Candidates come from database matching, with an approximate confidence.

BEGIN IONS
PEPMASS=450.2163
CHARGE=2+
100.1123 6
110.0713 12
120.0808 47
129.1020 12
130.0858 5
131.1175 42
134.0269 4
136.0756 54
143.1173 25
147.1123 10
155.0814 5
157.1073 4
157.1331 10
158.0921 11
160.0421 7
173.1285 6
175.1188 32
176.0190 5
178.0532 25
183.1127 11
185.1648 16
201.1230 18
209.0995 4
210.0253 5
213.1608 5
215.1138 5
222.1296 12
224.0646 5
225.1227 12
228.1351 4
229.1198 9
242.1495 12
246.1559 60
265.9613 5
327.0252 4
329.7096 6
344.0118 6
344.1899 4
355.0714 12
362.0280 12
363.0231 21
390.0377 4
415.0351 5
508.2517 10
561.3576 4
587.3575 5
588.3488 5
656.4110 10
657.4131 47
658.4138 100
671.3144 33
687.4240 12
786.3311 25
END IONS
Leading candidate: LDYFDAR, 0.98
Chemical formula: C41H58N10O13; Theoretical neutral mass: 898.4185 Da; Precursor mass error: -0.5 ppm; Matched intensity: 34%; Neutral mass: 898.418 Da; Residues the ladder does not order: L1-D2, F4-D5
Annotated peaks: 246.16 (y2), 136.08 (immonium Y), 120.08 (immonium F), 671.31 (y5), 175.12 (y1), 201.12 (a2), 158.09 (y1-NH3), 508.25 (y4), 229.12 (b2), 157.11 (y1-H2O)

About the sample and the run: Proteolysis: trypsin. The measurements were made on Orbitrap Fusion. Where isotope peaks gave a fragment's charge, it was converted to its singly charged m/z.